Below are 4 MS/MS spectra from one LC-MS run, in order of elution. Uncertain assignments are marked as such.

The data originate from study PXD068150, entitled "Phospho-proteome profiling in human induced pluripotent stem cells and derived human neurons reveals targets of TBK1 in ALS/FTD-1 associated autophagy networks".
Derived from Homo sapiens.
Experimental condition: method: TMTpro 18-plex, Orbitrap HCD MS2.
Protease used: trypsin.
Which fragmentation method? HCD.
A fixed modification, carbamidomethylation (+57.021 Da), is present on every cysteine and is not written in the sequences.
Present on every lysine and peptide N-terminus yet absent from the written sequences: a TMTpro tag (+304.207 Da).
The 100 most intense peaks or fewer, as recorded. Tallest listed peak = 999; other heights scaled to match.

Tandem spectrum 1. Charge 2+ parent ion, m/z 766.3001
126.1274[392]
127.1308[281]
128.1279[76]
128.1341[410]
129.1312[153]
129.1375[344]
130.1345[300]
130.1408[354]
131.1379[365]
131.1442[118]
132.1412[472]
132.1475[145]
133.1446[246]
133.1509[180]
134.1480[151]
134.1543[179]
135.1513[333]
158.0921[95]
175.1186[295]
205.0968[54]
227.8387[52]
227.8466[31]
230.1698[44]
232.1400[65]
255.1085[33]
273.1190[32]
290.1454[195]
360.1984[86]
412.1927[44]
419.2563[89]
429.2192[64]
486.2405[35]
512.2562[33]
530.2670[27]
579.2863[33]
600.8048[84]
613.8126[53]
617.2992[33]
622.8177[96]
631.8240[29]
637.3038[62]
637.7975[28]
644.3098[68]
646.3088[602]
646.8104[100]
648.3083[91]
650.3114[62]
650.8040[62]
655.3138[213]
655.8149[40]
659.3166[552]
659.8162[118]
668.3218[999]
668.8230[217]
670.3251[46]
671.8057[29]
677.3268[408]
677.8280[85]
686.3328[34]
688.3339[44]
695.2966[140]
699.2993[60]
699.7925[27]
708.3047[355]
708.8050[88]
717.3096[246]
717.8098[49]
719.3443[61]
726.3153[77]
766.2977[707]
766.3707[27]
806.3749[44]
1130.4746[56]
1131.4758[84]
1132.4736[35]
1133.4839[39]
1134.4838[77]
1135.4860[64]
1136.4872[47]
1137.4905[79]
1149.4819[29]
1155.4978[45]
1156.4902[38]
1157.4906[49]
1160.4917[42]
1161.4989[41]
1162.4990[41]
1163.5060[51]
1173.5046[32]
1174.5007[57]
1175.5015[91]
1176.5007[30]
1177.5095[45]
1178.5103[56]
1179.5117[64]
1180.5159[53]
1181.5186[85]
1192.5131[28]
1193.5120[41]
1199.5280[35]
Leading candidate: NCS(ph)ASTS(ph)QGR
Reliability: 0.70
Competing matches: NCS(ph)AST(ph)SQGR 0.25
Interpreted peaks (top candidate): 126.1274 -> tag reporter, 127.1308 -> tag reporter, 128.1279 -> tag reporter, 128.1341 -> tag reporter, 129.1312 -> tag reporter, 129.1375 -> tag reporter, 130.1345 -> tag reporter, 130.1408 -> tag reporter, 131.1379 -> tag reporter, 131.1442 -> tag reporter, 132.1412 -> tag reporter, 132.1475 -> tag reporter, 133.1446 -> tag reporter, 133.1509 -> tag reporter, 134.1480 -> tag reporter, 134.1543 -> tag reporter, 135.1513 -> tag reporter, 158.0921 -> y1-NH3, 175.1186 -> y1, 232.1400 -> y2, 360.1984 -> y3, 419.2563 -> b1, 429.2192 -> y4-H3PO4, 530.2670 -> y5-H3PO4, 579.2863 -> b2, 617.2992 -> y6-H3PO4, 648.3083 -> b3-H3PO4, 688.3339 -> y7-H3PO4, 717.3096 -> parent-H3PO4++, 717.8098 -> parent-H3PO4++ iso1, 719.3443 -> b4-H3PO4, 766.2977 -> parent++, 806.3749 -> b5-H3PO4

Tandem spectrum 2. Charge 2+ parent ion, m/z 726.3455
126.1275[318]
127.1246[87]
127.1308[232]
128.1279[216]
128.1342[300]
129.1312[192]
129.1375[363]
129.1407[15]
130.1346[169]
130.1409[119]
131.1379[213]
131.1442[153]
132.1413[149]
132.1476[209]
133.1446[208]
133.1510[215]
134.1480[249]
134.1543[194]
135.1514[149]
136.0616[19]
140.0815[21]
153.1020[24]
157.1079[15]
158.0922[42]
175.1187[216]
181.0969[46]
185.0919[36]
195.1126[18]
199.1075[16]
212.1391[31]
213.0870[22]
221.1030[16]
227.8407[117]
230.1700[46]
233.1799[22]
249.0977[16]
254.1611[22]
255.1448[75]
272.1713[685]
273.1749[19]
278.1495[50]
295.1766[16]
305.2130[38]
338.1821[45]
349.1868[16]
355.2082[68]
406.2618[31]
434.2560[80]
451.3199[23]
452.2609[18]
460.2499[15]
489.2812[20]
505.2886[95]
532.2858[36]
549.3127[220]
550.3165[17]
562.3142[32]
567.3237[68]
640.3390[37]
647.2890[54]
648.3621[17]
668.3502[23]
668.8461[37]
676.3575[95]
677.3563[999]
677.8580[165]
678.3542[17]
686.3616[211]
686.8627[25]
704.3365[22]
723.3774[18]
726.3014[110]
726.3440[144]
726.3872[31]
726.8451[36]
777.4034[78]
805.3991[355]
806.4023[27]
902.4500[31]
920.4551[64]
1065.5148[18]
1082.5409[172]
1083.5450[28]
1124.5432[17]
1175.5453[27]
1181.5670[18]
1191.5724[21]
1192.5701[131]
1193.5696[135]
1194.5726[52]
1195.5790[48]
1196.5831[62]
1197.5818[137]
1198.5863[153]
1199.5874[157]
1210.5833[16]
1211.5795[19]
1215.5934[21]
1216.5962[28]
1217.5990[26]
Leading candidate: EAGNEPPT(ph)PR
Reliability: 0.99
Interpreted peaks: 126.1275 -> tag reporter, 127.1246 -> tag reporter, 127.1308 -> tag reporter, 128.1279 -> tag reporter, 128.1342 -> tag reporter, 129.1312 -> tag reporter, 129.1375 -> tag reporter, 129.1407 -> tag reporter, 130.1346 -> tag reporter, 130.1409 -> tag reporter, 131.1379 -> tag reporter, 131.1442 -> tag reporter, 132.1413 -> tag reporter, 132.1476 -> tag reporter, 133.1446 -> tag reporter, 133.1510 -> tag reporter, 134.1480 -> tag reporter, 134.1543 -> tag reporter, 135.1514 -> tag reporter, 157.1079 -> y1-H2O, 158.0922 -> y1-NH3, 175.1187 -> y1, 195.1126 -> internal-PP, 254.1611 -> y2-H2O, 255.1448 -> y2-NH3, 272.1713 -> y2, 273.1749 -> y2 iso1, 305.2130 -> intact tag, 355.2082 -> y3-H3PO4, 406.2618 -> a1, 434.2560 -> b1, 452.2609 -> y4-H3PO4, 505.2886 -> b2, 549.3127 -> y5-H3PO4, 550.3165 -> y5-H3PO4 iso1, 562.3142 -> b3, 647.2890 -> y5, 648.3621 -> a4, 676.3575 -> b4, 677.3563 -> parent-H3PO4++, 677.8580 -> parent-H3PO4++ iso1, 678.3542 -> parent-H3PO4++ iso2, 726.3440 -> parent++, 726.8451 -> parent++ iso1, 777.4034 -> a5, 805.3991 -> b5, 806.4023 -> b5 iso1, 902.4500 -> b6, 920.4551 -> y9-H3PO4, 1082.5409 -> b8-H3PO4, 1083.5450 -> b8-H3PO4 iso1

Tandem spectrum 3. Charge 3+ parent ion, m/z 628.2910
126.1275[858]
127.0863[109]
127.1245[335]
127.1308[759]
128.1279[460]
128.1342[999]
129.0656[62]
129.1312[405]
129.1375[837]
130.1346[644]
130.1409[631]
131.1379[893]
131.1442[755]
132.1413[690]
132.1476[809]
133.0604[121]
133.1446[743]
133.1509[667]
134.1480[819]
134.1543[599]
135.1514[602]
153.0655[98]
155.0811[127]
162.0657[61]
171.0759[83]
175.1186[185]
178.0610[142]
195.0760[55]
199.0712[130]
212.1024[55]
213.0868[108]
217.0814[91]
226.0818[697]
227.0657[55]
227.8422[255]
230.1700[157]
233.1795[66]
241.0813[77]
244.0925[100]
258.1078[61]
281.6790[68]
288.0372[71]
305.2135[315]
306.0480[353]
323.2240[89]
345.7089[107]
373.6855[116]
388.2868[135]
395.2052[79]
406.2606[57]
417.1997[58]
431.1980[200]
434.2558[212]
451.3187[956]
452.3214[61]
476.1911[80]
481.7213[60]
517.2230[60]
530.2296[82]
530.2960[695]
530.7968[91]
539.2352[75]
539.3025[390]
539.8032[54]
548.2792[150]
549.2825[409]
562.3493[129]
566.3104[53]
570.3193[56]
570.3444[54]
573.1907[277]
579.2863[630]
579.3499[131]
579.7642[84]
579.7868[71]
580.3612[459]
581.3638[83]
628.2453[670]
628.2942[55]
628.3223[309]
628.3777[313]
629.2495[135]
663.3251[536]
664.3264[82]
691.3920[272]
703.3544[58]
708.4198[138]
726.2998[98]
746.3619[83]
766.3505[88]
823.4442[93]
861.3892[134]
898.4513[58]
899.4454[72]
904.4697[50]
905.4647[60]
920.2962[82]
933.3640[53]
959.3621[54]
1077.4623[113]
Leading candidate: EDNT(ph)DTDQEK
Reliability: 0.99
Interpreted peaks: 126.1275 -> tag reporter, 127.1245 -> tag reporter, 127.1308 -> tag reporter, 128.1279 -> tag reporter, 128.1342 -> tag reporter, 129.1312 -> tag reporter, 129.1375 -> tag reporter, 130.1346 -> tag reporter, 130.1409 -> tag reporter, 131.1379 -> tag reporter, 131.1442 -> tag reporter, 132.1413 -> tag reporter, 132.1476 -> tag reporter, 133.1446 -> tag reporter, 133.1509 -> tag reporter, 134.1480 -> tag reporter, 134.1543 -> tag reporter, 135.1514 -> tag reporter, 281.6790 -> y2-H2O++, 305.2135 -> intact tag, 345.7089 -> y3-H2O++, 406.2606 -> a1, 434.2558 -> b1, 451.3187 -> y1, 452.3214 -> y1 iso1, 549.2825 -> b2, 562.3493 -> y2-H2O, 580.3612 -> y2, 581.3638 -> y2 iso1, 663.3251 -> b3, 664.3264 -> b3 iso1, 691.3920 -> y3-NH3, 708.4198 -> y3, 746.3619 -> b4-H3PO4, 823.4442 -> y4, 861.3892 -> b5-H3PO4, 959.3621 -> b5, 1077.4623 -> b7-H3PO4

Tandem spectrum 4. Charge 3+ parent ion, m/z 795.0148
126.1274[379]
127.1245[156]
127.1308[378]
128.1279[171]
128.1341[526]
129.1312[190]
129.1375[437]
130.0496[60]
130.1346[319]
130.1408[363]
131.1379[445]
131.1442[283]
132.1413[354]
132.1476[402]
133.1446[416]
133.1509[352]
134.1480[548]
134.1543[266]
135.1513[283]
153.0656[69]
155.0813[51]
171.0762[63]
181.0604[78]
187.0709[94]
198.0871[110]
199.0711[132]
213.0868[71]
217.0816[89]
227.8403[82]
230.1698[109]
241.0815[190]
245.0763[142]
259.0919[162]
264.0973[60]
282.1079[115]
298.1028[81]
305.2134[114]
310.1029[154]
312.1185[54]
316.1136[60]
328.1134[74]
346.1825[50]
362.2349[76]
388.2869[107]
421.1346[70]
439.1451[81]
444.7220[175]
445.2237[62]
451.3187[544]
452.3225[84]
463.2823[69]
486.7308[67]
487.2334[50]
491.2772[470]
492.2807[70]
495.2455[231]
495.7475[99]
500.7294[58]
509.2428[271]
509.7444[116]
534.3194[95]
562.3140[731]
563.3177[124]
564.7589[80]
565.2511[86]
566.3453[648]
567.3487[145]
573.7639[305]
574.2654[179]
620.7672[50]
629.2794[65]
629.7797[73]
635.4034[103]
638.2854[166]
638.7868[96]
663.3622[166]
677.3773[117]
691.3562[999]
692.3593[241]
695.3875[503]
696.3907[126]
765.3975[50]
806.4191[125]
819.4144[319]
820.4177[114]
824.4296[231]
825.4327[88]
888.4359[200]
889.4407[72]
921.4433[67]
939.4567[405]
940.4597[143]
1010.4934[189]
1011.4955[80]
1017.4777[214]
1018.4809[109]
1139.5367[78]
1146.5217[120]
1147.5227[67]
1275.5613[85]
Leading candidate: GEAEQS(ph)EEEADEEDK
Reliability: 0.99
Interpreted peaks: 126.1274 -> tag reporter, 127.1245 -> tag reporter, 127.1308 -> tag reporter, 128.1279 -> tag reporter, 128.1341 -> tag reporter, 129.1312 -> tag reporter, 129.1375 -> tag reporter, 130.1346 -> tag reporter, 130.1408 -> tag reporter, 131.1379 -> tag reporter, 131.1442 -> tag reporter, 132.1413 -> tag reporter, 132.1476 -> tag reporter, 133.1446 -> tag reporter, 133.1509 -> tag reporter, 134.1480 -> tag reporter, 134.1543 -> tag reporter, 135.1513 -> tag reporter, 187.0709 -> internal-AD, 217.0816 -> internal-DE-CO, 241.0815 -> internal-EE-H2O, 245.0763 -> internal-DE, 259.0919 -> internal-EE, 298.1028 -> internal-EAD-H2O, 305.2134 -> intact tag, 316.1136 -> internal-EAD, 362.2349 -> b1, 451.3187 -> y1, 452.3225 -> y1 iso1, 463.2823 -> a2, 491.2772 -> b2, 492.2807 -> b2 iso1, 534.3194 -> a3, 562.3140 -> b3, 563.3177 -> b3 iso1, 566.3453 -> y2, 567.3487 -> y2 iso1, 663.3622 -> a4, 677.3773 -> y3-H2O, 691.3562 -> b4, 692.3593 -> b4 iso1, 695.3875 -> y3, 696.3907 -> y3 iso1, 806.4191 -> y4-H2O, 819.4144 -> b5, 820.4177 -> b5 iso1, 824.4296 -> y4, 825.4327 -> y4 iso1, 888.4359 -> b6-H3PO4, 889.4407 -> b6-H3PO4 iso1, 921.4433 -> y5-H2O, 939.4567 -> y5, 940.4597 -> y5 iso1, 1010.4934 -> y6, 1011.4955 -> y6 iso1, 1017.4777 -> b7-H3PO4, 1018.4809 -> b7-H3PO4 iso1, 1139.5367 -> y7, 1146.5217 -> b8-H3PO4, 1147.5227 -> b8-H3PO4 iso1, 1275.5613 -> b9-H3PO4